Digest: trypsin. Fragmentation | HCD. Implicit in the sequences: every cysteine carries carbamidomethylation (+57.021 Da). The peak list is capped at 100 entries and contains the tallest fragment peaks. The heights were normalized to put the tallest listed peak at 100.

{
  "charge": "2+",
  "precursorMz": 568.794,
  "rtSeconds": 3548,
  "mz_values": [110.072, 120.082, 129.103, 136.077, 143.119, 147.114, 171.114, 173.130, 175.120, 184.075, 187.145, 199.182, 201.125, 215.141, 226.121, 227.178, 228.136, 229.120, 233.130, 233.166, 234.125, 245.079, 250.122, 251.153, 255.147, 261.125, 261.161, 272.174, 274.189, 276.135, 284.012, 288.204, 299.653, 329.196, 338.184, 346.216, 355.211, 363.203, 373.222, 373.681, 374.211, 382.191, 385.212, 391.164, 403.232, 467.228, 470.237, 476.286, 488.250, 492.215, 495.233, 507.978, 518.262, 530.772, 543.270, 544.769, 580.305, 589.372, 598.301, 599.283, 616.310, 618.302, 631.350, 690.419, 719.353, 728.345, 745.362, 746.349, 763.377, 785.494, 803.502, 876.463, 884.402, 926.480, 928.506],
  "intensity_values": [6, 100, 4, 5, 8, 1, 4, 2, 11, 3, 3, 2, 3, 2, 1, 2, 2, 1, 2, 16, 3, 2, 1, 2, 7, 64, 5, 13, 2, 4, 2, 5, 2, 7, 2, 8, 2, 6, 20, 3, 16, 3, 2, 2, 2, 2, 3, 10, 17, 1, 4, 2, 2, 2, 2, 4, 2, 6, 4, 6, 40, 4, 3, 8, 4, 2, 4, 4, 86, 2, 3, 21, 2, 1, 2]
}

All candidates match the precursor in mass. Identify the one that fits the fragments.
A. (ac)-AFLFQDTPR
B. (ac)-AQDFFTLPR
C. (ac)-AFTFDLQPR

A ((ac)-AFLFQDTPR). How many b and y ions does each candidate match? 10 for A, 2 for B and 4 for C.

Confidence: 0.99
What each peak is:
120.082,immonium F
175.120,y1
233.130,a2
233.166,int FL-CO
255.147,y2-NH3
261.125,b2
261.161,int FL
272.174,y2
276.135,int FQ
299.653,y5-H2O++
346.216,a3
355.211,y3-H2O
373.222,y3
373.681,y6-NH3++
374.211,b3
382.191,y6++
391.164,int FQD
470.237,y4-H2O
488.250,y4
492.215,int FQDT
598.301,y5-H2O
599.283,y5-NH3
616.310,y5
745.362,y6-H2O
746.349,b6-H2O
763.377,y6
876.463,y7